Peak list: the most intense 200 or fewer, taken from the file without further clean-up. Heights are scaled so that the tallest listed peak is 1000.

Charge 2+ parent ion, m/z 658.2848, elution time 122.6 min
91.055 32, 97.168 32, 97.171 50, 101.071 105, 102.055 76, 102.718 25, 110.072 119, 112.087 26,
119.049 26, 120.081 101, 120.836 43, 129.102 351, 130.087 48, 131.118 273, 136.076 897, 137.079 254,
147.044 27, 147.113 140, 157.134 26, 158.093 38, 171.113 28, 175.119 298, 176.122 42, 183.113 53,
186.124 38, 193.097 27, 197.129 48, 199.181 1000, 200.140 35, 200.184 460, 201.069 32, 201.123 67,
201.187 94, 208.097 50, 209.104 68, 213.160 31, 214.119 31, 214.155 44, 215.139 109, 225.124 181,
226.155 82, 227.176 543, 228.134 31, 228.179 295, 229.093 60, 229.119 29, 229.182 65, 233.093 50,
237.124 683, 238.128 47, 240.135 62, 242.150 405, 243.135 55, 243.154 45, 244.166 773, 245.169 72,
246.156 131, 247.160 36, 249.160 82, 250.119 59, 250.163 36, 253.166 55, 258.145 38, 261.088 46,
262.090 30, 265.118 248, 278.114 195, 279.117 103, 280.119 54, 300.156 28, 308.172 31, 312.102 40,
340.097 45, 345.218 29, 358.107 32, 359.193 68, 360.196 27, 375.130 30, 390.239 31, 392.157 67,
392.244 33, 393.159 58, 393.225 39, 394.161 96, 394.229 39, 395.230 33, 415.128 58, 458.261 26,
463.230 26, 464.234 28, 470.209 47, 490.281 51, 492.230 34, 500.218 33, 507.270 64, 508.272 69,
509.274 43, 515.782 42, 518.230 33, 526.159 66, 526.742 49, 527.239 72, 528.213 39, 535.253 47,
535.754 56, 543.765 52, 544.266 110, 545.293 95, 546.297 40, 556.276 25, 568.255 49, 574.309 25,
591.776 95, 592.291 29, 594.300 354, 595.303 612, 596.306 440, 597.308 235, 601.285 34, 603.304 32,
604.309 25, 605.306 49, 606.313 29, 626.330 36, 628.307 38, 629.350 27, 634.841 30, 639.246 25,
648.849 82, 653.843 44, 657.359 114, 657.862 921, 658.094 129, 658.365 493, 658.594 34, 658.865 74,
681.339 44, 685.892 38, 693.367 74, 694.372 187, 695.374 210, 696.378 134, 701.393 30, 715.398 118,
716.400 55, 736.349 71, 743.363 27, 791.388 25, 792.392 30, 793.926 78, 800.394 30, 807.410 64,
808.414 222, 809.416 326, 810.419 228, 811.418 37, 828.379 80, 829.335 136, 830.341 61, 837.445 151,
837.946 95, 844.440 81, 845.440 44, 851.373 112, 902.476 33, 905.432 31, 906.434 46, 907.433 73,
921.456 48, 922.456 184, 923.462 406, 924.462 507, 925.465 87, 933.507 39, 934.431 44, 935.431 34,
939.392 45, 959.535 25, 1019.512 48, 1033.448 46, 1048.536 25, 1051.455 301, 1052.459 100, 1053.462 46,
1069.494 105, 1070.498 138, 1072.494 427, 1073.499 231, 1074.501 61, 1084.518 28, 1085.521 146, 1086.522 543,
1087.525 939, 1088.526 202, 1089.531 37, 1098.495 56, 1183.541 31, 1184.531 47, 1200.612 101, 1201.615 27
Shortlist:
* TYEADMDMLAR | secure
Calculated monoisotopic mass: 1314.5584 Da; Explained intensity: 15%; Neutral mass: 1314.555 Da; Order not fixed by the main ion series: T1-Y2, M8-L9
Ions assigned: 175.119 is y1, 246.156 is y2, 490.281 is y4, 605.306 is y5, 736.349 is y6, 851.373 is y7, 1051.455 is y9, 265.118 is b2, 394.161 is b3, 158.093 is y1-NH3, 1033.448 is y9-H2O, 237.124 is a2, 102.055 is E immonium, 112.087 is R-NH3 immonium, 136.076 is Y immonium, 137.079 is Y immonium isotope, 176.122 is y1 isotope, 238.128 is a2 isotope, 247.160 is y2 isotope, 606.313 is y5 isotope, 1052.459 is y9 isotope, 1053.462 is y9 2nd isotope
Another precursor seems to contribute: IQC[Nethylmaleimide]EGLSVDPK, 2+, precursor 657.32. Ions: 147.113 is y1, 242.150 is b2, 244.166 is y2, 359.193 is y3, 458.261 is y4, 470.209 is b3, 545.293 is y5, 715.398 is y7, 844.440 is y8, 1072.494 is y9

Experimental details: organism=Drosophila melanogaster. Experimental condition: strain: S2R+; material: cells; genotype: control knockdown (lacZ dsRNA). The protease used was trypsin. Spectra from Q Exactive Plus, fragmentation method HCD.